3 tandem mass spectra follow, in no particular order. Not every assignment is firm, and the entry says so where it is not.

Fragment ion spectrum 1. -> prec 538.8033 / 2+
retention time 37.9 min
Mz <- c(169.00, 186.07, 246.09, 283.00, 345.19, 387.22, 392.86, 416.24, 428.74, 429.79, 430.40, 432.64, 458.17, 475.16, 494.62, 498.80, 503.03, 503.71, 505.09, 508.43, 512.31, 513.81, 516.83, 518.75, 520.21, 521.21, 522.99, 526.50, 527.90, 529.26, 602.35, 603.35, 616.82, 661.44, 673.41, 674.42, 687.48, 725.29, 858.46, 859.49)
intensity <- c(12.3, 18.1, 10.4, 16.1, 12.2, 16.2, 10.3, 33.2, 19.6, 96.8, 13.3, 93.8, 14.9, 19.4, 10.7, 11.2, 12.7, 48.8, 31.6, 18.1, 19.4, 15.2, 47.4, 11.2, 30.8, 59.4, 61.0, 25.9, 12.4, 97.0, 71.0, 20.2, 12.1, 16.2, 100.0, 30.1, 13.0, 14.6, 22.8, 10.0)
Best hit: RMKSGTAAVR, probability 90%
Theoretical neutral mass: 1075.5920 Da
Matched intensity: 5%
Residues the ladder does not order: R1-A7, A8-R10
Peak assignments: y3 (345.19), y4 or b3 (416.24), y7 or b6 (661.44)

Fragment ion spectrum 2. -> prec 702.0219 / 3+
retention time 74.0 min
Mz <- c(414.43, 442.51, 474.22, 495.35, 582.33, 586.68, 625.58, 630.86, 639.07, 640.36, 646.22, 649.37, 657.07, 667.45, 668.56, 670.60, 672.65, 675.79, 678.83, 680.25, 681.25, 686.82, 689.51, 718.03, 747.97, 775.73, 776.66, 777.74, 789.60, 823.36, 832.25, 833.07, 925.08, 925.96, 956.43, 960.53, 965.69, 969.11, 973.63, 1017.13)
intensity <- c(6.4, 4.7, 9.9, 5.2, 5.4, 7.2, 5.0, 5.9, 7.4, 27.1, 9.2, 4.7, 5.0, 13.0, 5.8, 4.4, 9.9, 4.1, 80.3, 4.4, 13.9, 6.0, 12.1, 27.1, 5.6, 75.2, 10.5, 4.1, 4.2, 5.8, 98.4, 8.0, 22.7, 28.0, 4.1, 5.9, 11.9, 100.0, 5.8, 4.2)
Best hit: APSWIDTGLSEMRLEKDR, probability 99%
Theoretical neutral mass: 2103.0419 Da
Matched intensity: 54%
Residues the ladder does not order: S10-E11, M12-D17
Peak assignments: y7²⁺ (474.22), y9²⁺ (582.33), y10²⁺ (639.07), y11²⁺ (667.45), y12²⁺ (718.03), y13²⁺ (775.73), y14²⁺ (832.25), y15²⁺ (925.08), y16³⁺ (646.22), y17²⁺ (1017.13), y17³⁺ (678.83), b17²⁺ (965.69)

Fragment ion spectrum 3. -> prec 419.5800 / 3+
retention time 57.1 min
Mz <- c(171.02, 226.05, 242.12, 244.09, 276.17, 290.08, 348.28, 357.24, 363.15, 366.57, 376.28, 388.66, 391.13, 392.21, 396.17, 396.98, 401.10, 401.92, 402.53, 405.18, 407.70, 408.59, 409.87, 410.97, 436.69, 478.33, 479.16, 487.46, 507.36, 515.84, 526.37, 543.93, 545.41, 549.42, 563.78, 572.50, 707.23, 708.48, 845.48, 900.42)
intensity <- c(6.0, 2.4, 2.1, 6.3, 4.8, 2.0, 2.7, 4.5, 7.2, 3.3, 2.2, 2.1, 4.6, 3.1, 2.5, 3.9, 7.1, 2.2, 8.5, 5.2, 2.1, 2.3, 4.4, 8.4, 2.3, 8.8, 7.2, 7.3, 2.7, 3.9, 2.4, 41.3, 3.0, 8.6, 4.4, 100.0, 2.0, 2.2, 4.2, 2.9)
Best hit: GGELSMVILLPK, probability 45%
Peak assignments: b9 (900.42)

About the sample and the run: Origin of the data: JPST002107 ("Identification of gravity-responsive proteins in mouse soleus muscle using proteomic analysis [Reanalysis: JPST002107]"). The sample was obtained from Mus musculus. Protease used: trypsin. The fragmentation method was CID, and the measurements were made on LTQ Orbitrap Elite. Low-resolution MS/MS; allow 0.5 m/z on fragment masses.